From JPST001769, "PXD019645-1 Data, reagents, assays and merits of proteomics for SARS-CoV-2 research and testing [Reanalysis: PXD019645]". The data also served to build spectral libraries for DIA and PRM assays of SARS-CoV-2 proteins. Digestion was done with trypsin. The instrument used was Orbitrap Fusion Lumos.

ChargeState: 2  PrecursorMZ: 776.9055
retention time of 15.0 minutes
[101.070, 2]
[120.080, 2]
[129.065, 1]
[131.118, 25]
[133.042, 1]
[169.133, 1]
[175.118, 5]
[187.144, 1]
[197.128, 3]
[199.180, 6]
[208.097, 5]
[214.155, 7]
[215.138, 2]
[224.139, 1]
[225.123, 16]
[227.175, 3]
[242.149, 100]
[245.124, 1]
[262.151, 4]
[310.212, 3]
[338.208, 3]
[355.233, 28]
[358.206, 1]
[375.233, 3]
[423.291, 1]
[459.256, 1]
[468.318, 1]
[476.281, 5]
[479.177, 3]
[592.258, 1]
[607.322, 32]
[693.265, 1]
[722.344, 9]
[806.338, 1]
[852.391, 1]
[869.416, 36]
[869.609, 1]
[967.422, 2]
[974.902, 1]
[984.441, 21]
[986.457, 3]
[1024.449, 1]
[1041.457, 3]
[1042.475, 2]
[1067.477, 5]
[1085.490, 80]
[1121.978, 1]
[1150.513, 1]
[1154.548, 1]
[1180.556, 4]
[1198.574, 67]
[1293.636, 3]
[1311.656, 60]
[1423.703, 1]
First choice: LQIITDFDMTLSR
Reliability: confident
PTMs: none; Explained intensity: 90%; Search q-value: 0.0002; Neutral mass: 1551.796 Da
Fragment ions:
242.15: b2
1085.49: y9
1198.57: y10
1311.66: y11
869.42: y7
607.32: y5
355.23: b3
984.44: y8
225.12: b2-NH3
722.34: y6
214.16: a2
199.18: int. II-CO
175.12: y1
1067.48: y9-H2O
476.28: y4
1180.56: y10-H2O
262.15: y2
197.13: int. IT-H2O
338.21: b3-NH3
479.18: int. TDFD
375.23: y3
1293.64: y11-H2O
227.18: int. II
215.14: int. IT
101.07: imm. Q
967.42: y8-NH3
120.08: imm. F
187.14: int. IT-CO
468.32: b4
224.14: b2-H2O
358.21: y3-NH3
852.39: y7-NH3
245.12: y2-NH3
459.26: y4-NH3